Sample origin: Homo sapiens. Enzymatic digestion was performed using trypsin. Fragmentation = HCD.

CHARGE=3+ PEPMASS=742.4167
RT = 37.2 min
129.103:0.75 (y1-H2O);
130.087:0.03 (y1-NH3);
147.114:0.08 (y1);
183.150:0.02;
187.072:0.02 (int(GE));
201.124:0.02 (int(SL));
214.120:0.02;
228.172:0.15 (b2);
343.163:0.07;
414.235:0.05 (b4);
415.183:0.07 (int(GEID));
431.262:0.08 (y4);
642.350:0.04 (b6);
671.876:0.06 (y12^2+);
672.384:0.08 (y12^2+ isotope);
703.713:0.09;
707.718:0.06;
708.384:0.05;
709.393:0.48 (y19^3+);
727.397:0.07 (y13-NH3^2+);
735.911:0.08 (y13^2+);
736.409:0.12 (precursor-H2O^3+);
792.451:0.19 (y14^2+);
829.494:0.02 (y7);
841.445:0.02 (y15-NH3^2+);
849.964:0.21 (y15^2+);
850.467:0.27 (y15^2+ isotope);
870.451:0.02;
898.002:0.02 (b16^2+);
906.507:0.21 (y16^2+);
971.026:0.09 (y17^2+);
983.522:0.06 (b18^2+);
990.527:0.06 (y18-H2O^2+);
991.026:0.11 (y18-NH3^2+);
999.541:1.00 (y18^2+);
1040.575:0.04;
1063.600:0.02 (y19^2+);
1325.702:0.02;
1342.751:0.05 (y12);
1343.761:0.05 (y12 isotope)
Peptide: VKGEIDIQGQQSLRLENGIK - firm
Theoretical neutral mass: 2224.2175 Da; Intensity explained: 92%; Bond coverage: 12 of 19; Taxon: Homo sapiens; Observed mass: 2224.228 Da; Order not fixed by the main ion series: G9-L13, R14-E16, N17-G18